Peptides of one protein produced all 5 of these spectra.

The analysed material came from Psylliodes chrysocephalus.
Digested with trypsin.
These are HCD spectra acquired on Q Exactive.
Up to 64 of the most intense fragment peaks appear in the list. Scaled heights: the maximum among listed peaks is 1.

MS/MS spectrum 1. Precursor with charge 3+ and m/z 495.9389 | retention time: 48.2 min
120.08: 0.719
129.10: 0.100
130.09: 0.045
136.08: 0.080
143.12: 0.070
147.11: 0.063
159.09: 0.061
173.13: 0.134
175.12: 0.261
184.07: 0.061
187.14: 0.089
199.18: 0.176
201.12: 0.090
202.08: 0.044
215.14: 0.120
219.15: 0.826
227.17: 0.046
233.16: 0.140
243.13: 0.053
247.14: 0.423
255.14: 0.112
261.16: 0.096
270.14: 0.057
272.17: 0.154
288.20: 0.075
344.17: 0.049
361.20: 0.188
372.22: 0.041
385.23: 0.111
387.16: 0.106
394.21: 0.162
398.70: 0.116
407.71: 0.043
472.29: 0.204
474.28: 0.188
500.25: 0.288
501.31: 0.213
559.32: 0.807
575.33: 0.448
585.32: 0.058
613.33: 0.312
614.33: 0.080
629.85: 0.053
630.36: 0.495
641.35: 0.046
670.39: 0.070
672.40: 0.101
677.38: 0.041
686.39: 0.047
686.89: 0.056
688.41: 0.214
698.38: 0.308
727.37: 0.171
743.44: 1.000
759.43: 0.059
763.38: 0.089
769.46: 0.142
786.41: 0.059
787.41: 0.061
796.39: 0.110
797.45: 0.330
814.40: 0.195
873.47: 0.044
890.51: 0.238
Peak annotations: 175.12 = y1; 255.14 = y2-17; 272.17 = y2; 387.16 = b3; 398.70 = b7-18^2+; 407.71 = b7^2+; 472.29 = y4; 500.25 = b4; 559.32 = y5; 613.33 = b5; 672.40 = y6; 727.37 = b6; 759.43 = y7; 786.41 = a7; 796.39 = b7-18; 814.40 = b7; 873.47 = y8
Matches: {"RDDLLNSLSSIPR": "99%"}
Probable second peptide in the scan: IIREEGVLTLWR (3+, m/z 495.62): 227.17 = b2; 361.20 = y2; 474.28 = y3; 575.33 = y4; 688.41 = y5; 698.38 = b6; 797.45 = b7

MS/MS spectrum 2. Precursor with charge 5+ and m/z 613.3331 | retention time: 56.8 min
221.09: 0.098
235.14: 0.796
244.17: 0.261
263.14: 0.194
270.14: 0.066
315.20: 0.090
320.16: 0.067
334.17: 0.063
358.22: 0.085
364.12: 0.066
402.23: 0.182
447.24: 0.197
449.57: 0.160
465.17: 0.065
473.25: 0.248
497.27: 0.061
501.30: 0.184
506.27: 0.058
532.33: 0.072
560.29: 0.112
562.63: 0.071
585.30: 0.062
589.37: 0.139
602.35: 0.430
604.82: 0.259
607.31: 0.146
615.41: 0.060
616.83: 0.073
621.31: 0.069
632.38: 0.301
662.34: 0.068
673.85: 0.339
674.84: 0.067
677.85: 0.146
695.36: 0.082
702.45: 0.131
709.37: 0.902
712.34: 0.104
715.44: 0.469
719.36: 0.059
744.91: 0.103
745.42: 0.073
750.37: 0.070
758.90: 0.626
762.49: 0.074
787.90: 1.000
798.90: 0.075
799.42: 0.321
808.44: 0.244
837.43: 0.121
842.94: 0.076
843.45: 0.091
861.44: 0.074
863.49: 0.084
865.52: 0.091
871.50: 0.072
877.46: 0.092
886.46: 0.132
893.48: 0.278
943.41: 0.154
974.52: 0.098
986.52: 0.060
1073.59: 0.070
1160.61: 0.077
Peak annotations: 235.14 = internal YV-28; 244.17 = y2; 263.14 = internal YV; 315.20 = y3; 358.22 = y7^2+; 402.23 = y4; 449.57 = b11^3+; 473.25 = b12^3+; 501.30 = y5; 532.33 = b4; 560.29 = b9^2+; 602.35 = y6; 616.83 = b10^2+; 673.85 = b11^2+; 709.37 = b12^2+; 715.44 = y7; 758.90 = b13^2+; 808.44 = b14^2+; 843.45 = b15-17^2+; 886.46 = b16-18^2+; 986.52 = b8-18; 1073.59 = y11; 1160.61 = y12
Matches: {"RYVLPHTHDLNAVVSSLSSDGVLTVSAPK": "99%"}

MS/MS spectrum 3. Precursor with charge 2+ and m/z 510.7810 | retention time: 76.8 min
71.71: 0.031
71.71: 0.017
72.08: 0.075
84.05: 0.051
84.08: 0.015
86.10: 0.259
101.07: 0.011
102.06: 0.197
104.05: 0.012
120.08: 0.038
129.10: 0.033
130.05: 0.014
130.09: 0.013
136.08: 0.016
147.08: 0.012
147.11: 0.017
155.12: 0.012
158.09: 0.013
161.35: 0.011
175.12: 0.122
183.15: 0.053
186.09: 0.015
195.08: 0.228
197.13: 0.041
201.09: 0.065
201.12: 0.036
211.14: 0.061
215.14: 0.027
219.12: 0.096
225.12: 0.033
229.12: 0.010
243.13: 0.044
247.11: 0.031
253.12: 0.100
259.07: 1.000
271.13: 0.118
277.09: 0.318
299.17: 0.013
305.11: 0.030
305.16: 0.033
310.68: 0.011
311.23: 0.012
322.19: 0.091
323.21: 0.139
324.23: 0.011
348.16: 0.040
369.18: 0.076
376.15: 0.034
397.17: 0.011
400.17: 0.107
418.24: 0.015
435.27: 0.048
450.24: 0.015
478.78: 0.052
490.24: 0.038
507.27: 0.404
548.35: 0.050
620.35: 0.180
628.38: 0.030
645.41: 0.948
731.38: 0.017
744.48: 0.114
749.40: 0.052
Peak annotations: 72.08 = immonium V; 86.10 = immonium L/I; 102.06 = a1; 104.05 = immonium M; 120.08 = immonium F; 130.05 = b1; 158.09 = y1-17; 175.12 = y1; 183.15 = internal PL-28; 197.13 = internal VP; 211.14 = internal PL; 219.12 = internal M(ox)V-28; 247.11 = internal M(ox)V; 259.07 = b2-18; 277.09 = b2; 305.16 = y2-17; 322.19 = y2; 323.21 = y5^2+; 324.23 = internal PLL; 348.16 = a3; 376.15 = b3; 418.24 = y3-17; 435.27 = y3; 478.78 = precursor-64^2+; 548.35 = y4; 628.38 = y5-17; 645.41 = y5; 744.48 = y6
Matches: {"(ac)-SM(ox)VPLLFR": "99%"}

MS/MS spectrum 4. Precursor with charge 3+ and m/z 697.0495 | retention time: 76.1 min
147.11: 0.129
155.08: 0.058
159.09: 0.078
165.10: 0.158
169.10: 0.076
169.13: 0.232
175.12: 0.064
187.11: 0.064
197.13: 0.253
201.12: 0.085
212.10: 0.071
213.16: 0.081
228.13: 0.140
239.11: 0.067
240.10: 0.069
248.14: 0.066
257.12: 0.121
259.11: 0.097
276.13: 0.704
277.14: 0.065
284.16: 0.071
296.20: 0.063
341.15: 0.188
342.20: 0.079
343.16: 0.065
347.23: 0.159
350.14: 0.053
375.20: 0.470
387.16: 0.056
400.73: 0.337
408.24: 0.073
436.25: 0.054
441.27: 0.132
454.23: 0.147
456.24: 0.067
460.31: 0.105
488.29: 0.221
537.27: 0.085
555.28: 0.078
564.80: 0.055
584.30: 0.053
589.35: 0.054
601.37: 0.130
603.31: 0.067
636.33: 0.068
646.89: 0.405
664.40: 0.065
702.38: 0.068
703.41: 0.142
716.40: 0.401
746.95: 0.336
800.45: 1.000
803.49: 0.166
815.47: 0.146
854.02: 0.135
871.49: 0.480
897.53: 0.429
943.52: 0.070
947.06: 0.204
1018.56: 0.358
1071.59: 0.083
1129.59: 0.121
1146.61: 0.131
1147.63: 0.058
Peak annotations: 147.11 = y1; 169.10 = internal AP; 201.12 = internal TV; 212.10 = internal PN; 213.16 = internal VI; 228.13 = internal QV; 248.14 = a2; 257.12 = internal QQ; 259.11 = b2-17; 276.13 = b2; 341.15 = internal PNE; 342.20 = internal ILD; 343.16 = internal DVQ; 347.23 = y3; 375.20 = b3; 400.73 = y7^2+; 436.25 = y8^2+; 441.27 = internal VILD; 454.23 = internal PNEI; 456.24 = internal LDVQ; 460.31 = y4; 488.29 = b4; 555.28 = internal PNEIT; 564.80 = y10-18^2+; 589.35 = y5; 601.37 = b5; 716.40 = b6; 800.45 = y7; 815.47 = b7; 871.49 = y8; 943.52 = b8; 1018.56 = y9; 1071.59 = b9; 1129.59 = y10-17; 1146.61 = y10
Matches: {"FQVILDVQQFAPNEITVK": "99%"}

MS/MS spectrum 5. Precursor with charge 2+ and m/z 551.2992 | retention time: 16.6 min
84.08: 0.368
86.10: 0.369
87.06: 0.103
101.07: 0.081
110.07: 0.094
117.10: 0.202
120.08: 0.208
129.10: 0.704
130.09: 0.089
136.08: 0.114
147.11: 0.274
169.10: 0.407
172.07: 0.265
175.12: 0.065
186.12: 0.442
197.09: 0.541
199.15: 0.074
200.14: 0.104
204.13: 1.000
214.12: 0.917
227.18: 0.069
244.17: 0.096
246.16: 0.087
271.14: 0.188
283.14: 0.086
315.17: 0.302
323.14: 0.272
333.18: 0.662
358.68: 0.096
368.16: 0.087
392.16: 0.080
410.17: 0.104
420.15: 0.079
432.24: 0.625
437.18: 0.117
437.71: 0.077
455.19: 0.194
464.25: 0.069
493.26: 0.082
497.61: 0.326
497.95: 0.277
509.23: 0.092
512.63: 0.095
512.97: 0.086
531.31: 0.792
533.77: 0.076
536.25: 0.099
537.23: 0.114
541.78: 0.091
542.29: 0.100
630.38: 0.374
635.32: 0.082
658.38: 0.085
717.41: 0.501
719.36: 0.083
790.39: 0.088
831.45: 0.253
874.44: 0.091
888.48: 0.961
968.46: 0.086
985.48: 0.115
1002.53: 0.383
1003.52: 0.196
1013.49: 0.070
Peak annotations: 84.08 = immonium K-17; 87.06 = immonium N; 129.10 = y1-18; 130.09 = y1-17; 147.11 = y1; 172.07 = internal NG; 186.12 = a2; 197.09 = b2-17; 199.15 = internal VV; 204.13 = y2; 214.12 = b2; 271.14 = b3; 315.17 = y3-18; 333.18 = y3; 368.16 = b4-17; 432.24 = y4; 455.19 = b5-17; 531.31 = y5; 542.29 = precursor-18^2+; 630.38 = y6; 717.41 = y7; 831.45 = y8; 888.48 = y9; 1002.53 = y10
Matches: {"VNGNSVVVEGK": "99%"}

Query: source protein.
SHSP domain-containing protein (PSYICH_LOCUS8704, A0A9P0GCU5).

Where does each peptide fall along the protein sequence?
SMVPLLFR (2-9), RDDLLNSLSSIPR (34-46), FQVILDVQQFAPNEITVK (80-97), VNGNSVVVEGK (98-108), RYVLPHTHDLNAVVSSLSSDGVLTVSAPK (126-154).

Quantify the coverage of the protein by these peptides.
Coverage = 79/191 residues = 41%.